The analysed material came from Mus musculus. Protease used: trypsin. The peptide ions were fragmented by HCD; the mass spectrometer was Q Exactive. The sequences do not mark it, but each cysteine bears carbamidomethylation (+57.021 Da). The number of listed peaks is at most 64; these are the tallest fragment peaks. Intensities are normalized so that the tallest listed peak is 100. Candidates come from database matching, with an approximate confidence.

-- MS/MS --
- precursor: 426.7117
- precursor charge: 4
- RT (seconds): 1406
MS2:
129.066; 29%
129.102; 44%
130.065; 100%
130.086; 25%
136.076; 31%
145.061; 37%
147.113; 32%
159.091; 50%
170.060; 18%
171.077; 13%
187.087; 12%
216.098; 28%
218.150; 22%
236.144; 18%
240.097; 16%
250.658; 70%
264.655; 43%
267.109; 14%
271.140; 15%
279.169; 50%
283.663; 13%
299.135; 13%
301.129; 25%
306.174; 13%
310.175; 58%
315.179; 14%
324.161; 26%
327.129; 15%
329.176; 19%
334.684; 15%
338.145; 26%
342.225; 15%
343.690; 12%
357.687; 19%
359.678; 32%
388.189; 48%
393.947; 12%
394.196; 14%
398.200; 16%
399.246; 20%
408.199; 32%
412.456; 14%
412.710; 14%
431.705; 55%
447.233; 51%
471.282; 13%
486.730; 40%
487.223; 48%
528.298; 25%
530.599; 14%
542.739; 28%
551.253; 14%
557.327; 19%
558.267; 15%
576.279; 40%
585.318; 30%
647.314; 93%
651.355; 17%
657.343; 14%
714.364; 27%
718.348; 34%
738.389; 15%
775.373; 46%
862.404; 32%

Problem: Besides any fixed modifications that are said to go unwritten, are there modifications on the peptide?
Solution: Yes, report a diglycine remnant of ubiquitin on K2.

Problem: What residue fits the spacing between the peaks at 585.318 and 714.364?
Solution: Observed difference: 129.046. Matching residue: glutamate (E). Residue mass: 129.043.

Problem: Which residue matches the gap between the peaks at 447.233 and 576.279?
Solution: The separation is 129.046, consistent with glutamate (E) at residue mass 129.043.

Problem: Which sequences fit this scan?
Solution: RK[+114.0429]WEQSGAAEHYK, 99%

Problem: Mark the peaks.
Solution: y1 (147.113); y2 (310.175); y3 (447.233); y4 (576.279); y5 (647.314); y5^2 (324.161); y6 (718.348); y6^2 (359.678); y7 (775.373); y7^2 (388.189); y8 (862.404); y8^2 (431.705); b2 (399.246); b3 (585.318); b4 (714.364); b4^2 (357.687); y1-H2O (129.102); y1-NH3 (130.086); y4-H2O (558.267); y9-H2O^2 (486.730); y9-NH3^2 (487.223); y10-H2O^2 (551.253); b5-H2O^2 (412.710); a3 (557.327); int GA (129.066); int SG (145.061); int QS (216.098); int EH (267.109); int HY (301.129); int AEH (338.145); imm. Y (136.076); imm. W (159.091)

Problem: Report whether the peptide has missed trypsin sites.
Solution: The number of missed sites is 1: after R1.